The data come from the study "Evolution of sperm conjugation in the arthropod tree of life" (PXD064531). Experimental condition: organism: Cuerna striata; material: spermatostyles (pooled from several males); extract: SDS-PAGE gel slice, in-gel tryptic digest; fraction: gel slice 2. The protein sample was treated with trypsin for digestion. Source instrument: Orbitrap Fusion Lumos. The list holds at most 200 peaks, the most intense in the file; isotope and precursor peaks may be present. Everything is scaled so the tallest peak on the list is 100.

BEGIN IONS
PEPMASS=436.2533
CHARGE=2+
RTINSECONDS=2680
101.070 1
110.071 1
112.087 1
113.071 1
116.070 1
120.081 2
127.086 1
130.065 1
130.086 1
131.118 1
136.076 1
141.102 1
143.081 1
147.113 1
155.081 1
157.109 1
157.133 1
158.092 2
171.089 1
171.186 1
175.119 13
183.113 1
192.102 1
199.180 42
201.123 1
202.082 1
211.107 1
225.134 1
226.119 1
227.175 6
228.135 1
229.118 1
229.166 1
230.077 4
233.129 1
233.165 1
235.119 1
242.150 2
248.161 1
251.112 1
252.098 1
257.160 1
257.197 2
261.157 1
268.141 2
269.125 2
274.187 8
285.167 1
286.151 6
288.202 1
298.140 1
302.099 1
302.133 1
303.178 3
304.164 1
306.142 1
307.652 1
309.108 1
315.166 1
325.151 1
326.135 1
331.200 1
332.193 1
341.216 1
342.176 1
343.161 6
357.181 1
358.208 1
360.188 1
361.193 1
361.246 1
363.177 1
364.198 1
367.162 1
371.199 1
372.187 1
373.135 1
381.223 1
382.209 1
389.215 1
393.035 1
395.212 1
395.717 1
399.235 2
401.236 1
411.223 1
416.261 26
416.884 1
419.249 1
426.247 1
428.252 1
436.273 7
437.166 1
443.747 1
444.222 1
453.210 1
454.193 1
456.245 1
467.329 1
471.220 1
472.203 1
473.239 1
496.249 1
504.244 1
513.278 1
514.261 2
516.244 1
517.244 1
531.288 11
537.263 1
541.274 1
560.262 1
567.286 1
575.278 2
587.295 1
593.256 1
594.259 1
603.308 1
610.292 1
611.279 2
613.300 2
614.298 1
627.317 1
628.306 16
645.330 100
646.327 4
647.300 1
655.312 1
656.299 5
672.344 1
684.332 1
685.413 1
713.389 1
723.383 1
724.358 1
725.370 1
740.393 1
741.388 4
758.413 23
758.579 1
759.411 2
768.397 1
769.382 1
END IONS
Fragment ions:
  175.119 y1+ +R
  303.178 y2+ +Q
  416.261 y3+ +L
  531.288 y4+ +D
  645.330 y5+ +N
  758.413 y6+ +I
  227.175 b2+ +LI
  341.216 b3+ +N
  456.245 b4+ +D
  157.109 y1-H2O+
  158.092 y1-NH3+
  285.167 y2-H2O+
  286.151 y2-NH3+
  399.235 y3-NH3+
  513.278 y4-H2O+
  514.261 y4-NH3+
  627.317 y5-H2O+
  628.306 y5-NH3+
  741.388 y6-NH3+
  371.199 y6-NH3++
  199.180 a2+
  428.252 a4+
  201.123 internal-DL-CO
  202.082 internal-ND-CO
  228.135 internal-IN
  229.118 internal-DL
  230.077 internal-ND
  242.150 internal-LQ
  343.161 internal-IND
  471.220 internal-NDLQ
  101.070 Imm-Q
  112.087 Imm-R-NH3
  759.411 y6+ isotope
Ranking: {"LINDLQR": "high, 99%"}
Modified residues: none; Matched intensity: 78%; Cleavages seen: 6 of 6; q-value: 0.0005; Measured neutral mass: 870.492 Da